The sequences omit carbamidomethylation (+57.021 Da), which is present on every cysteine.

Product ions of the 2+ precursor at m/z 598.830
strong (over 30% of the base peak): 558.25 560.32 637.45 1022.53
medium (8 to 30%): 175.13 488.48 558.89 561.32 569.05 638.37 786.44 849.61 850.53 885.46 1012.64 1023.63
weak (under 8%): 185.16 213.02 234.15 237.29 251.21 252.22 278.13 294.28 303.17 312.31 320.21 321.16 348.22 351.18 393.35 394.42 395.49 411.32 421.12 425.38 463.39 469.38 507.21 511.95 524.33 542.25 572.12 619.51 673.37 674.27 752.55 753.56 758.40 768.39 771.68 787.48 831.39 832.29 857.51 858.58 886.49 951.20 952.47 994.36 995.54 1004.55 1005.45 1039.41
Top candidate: [+27.9949]-RYPDLIVHR (90%)
PTMs: formylation on the N-terminus
Theoretical neutral mass: 1195.6462 Da
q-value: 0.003
Order taken from the database: none
What each peak is: 175.13 y1, 185.16 b1, 294.28 y2-H2O, 312.31 y2, 320.21 a2, 348.22 b2, 393.35 y3-H2O, 411.32 y3, 425.38 y7 2+, 524.33 y4, 542.25 b4-H2O, 560.32 b4, 561.32 b4 isotope, 637.45 y5, 638.37 y5 isotope, 673.37 b5, 674.27 b5 isotope, 752.55 y6, 753.56 y6 isotope, 768.39 b6-H2O, 786.44 b6, 787.48 b6 isotope, 849.61 y7, 850.53 y7 isotope, 857.51 a7, 885.46 b7, 886.49 b7 isotope, 1004.55 b8-H2O, 1005.45 b8-NH3, 1012.64 y8, 1022.53 b8, 1023.63 b8 isotope

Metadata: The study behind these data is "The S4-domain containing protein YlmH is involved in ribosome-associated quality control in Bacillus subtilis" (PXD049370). Biological source: Bacillus subtilis subsp. subtilis str. 168. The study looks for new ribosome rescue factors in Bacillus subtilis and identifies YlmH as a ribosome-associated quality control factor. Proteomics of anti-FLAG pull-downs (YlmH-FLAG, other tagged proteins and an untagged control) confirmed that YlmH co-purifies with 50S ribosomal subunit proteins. The sample: strain: 168; material: cells; medium: LB; extract: anti-FLAG affinity pull-down, in-gel tryptic digest. Digestion was done with trypsin. Run on Q Exactive Plus. The fragment scans are low resolution (about ±0.5 m/z).